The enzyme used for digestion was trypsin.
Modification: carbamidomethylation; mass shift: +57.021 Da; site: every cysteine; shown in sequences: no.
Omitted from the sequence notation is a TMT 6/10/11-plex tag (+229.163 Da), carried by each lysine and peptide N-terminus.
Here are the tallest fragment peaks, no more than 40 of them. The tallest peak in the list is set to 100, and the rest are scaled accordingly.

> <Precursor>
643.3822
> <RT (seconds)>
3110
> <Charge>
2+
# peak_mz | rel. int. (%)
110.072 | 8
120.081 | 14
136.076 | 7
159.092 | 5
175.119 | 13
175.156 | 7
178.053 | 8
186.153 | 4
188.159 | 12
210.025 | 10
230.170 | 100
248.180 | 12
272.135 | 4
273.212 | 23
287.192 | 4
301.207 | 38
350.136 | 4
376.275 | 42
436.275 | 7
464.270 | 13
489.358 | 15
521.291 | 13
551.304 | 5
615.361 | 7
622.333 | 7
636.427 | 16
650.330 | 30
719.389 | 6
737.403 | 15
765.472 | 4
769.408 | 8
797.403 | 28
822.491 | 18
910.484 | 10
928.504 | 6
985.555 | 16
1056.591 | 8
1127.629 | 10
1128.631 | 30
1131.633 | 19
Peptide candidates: {"AYGEFLK": "very strong"}
Modifications: only the fixed ones; Calculated monoisotopic mass: 1284.7484 Da; Share of listed intensity explained: 67%; Neutral mass: 1284.750 Da; Residues the ladder does not order: none
Fragment assignments:
376.275 → y1
489.358 → y2
636.427 → y3
765.472 → y4
822.491 → y5
985.555 → y6
301.207 → b1
464.270 → b2
521.291 → b3
650.330 → b4
797.403 → b5
910.484 → b6
273.212 → a1
436.275 → a2
769.408 → a5
350.136 → internal YGE
120.081 → F immonium
136.076 → Y immonium
230.170 → whole tag